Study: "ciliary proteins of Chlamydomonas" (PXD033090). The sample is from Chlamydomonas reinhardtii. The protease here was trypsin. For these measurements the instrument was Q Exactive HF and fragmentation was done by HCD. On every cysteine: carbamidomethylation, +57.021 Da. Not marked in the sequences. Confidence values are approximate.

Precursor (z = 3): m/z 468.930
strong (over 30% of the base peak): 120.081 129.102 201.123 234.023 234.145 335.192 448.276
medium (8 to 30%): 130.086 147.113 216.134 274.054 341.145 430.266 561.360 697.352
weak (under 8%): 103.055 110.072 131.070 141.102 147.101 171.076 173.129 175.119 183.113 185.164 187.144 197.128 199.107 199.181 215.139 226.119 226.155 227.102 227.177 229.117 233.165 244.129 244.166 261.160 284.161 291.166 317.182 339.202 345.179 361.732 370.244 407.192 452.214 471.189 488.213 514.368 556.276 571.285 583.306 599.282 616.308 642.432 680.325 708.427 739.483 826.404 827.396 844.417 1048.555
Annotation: y1 +K = 147.113, y2 +S = 234.145, y3 +T = 335.192, y4 +L = 448.276, y5 +L = 561.360, y6 +F = 708.427, b2 +DL = 229.117, b5 +KPE = 583.306, b6 +N = 697.352, b7 +F = 844.417, y1-18 = 129.102, y1-17 = 130.086, y2-18 = 216.134, y3-18 = 317.182, y4-18 = 430.266, b3-18 = 339.202, b6-17 = 680.325, b7-18 = 826.404, b7-17 = 827.396, a2 = 201.123, int. LT-28 = 187.144, int. LT-18 = 197.128, int. PE-28 = 199.107, int. LL-28 = 199.181, int. LT = 215.139, int. KP = 226.155, int. PE = 227.102, int. LL = 227.177, int. FL-28 = 233.165, int. FL = 261.160, int. PEN = 341.145, int. PENF = 488.213, immonium F = 120.081
Suggested sequence: DLKPENFLLTSK
P(correct): 99%
Mods: none
Theoretical neutral mass: 1403.7660 Da
Matched intensity: 75%
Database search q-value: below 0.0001